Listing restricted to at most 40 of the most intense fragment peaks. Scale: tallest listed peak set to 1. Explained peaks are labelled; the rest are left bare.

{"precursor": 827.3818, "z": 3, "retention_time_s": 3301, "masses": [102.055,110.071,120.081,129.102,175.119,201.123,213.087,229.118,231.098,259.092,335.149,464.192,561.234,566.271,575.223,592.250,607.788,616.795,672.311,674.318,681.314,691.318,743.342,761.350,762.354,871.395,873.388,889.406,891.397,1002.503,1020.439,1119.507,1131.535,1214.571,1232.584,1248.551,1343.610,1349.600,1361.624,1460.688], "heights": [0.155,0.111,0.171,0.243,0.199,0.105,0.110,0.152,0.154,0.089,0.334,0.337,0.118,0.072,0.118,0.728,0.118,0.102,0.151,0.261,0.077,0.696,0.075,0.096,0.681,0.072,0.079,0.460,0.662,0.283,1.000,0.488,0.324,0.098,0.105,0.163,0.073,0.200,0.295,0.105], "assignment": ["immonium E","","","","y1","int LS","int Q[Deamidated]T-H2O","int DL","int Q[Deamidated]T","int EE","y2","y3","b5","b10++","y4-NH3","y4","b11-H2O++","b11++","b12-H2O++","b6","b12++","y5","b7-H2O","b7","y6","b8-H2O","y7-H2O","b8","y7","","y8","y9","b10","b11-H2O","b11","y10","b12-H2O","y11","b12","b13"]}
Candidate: KMDADLSQLQ[Deamidated]TEVEEAVQEC[Carbamidomethyl]R - firm, 99%
Monoisotopic mass: 2479.1207 Da
Intensity explained: 92%
Bond coverage: 15 of 20
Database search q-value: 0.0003
Taxon: Homo sapiens
Residues the ladder does not order: K1-D5, L9-Q10

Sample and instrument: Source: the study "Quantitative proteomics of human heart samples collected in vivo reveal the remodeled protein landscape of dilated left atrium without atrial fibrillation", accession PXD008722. The analysed material came from Homo sapiens. Deep label-free proteomics of cardiac biopsies taken during mitral valve surgery from patients with mitral valve regurgitation and dilated left atrium but no atrial fibrillation, comparing right atrium, left atrium and left ventricle. These runs cover only right atrial biopsies from three individuals, each pre-fractionated into 12 high-pH fractions. Sample details: material: right atrium biopsy; clinical group: mitral valve regurgitation; fraction: 6. The digest was prepared with trypsin. Fragmentation: HCD; instrument: Q Exactive.